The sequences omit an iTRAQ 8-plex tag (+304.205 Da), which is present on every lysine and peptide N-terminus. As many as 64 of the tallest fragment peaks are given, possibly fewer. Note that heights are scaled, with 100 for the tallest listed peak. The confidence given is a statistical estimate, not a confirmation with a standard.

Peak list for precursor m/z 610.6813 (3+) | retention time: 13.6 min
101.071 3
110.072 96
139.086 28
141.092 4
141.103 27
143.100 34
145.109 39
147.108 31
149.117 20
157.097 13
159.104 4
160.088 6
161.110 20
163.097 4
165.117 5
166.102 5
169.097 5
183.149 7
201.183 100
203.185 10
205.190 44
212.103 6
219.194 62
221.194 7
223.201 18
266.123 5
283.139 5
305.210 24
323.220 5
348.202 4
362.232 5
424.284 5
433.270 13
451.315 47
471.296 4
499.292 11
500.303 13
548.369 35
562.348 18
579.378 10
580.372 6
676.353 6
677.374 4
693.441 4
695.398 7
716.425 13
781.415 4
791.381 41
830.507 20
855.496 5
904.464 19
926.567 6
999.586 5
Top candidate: QQDDIPIHQK, 0.99
Error: -2.0 ppm
Intensity explained: 32%
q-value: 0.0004
Source protein: Internexin neuronal intermediate filament protein, alpha b (A0A3Q1F529)
Protein positions: 472-481
Species: Acanthochromis polyacanthus
Assigned peaks:
ion	m/z
H immonium	110.07
y1	451.32
b4	791.38
tag ion	305.21
b5	904.46
y2-NH3	562.35
b1	433.27
y3	716.43
y2	579.38
b3	676.35
y5	926.57
int(PIH)	348.20
Q immonium	101.07

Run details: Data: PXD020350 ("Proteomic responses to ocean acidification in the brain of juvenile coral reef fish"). Derived from Acanthochromis polyacanthus. Sample details: material: whole brain; time: juvenile, 5 weeks old; extract: protein, tryptic peptides, SCX fractionated; mixed channels: control and elevated CO2 (short-term, long-term, inter-generational) for sensitive and tolerant parental phenotypes. Cleaved with trypsin. Mass spectrometer: Q Exactive HF.